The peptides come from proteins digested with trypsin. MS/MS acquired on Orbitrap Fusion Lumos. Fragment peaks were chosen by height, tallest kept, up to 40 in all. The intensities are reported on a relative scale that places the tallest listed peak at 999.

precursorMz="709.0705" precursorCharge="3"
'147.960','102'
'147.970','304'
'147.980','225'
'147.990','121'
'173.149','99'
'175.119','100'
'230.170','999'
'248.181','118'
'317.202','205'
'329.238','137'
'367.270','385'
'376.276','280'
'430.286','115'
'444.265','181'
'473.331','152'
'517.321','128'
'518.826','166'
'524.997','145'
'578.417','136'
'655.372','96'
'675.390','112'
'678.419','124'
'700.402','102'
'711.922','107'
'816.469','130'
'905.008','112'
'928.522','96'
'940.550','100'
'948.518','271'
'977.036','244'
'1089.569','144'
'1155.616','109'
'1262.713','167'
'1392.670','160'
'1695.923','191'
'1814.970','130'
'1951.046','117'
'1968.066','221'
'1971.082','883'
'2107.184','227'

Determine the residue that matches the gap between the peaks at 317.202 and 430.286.
Difference 113.084, in line with leucine or isoleucine (L/I) (residue mass 113.084).

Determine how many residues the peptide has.
14 amino acid residues.

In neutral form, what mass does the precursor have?
2124.190 Da. Working: subtract the proton mass 1.00728 from the m/z, then multiply by 3.

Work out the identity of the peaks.
376.276 y1 | 367.270 y2²⁺ | 518.826 y5²⁺ | 655.372 y8²⁺ | 711.922 y9²⁺ | 1695.923 y12 | 905.008 y13²⁺ | 317.202 b1 | 430.286 b2 | 517.321 b3 | 816.469 b6 | 1089.569 b9 | 1392.670 b12 | 230.170 cleaved tag

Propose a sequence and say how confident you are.
(tmt)-SISGEIGSETSDK(tmt)K(tmt)
Probability: 99%

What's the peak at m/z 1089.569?
The ion b9 accounts for m/z 1089.569: the first 9 residues (SISGEIGSE), charge 1+.

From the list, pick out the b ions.
b1, b2, b3, b6, b9 and b12.

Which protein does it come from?
Bridge-like lipid transfer protein family member 3B (BLTP3B, A0A8C0NK83), residues 985 to 998.

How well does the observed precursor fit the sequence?
Calculated m/z 709.0700 implies an error of +0.7 ppm.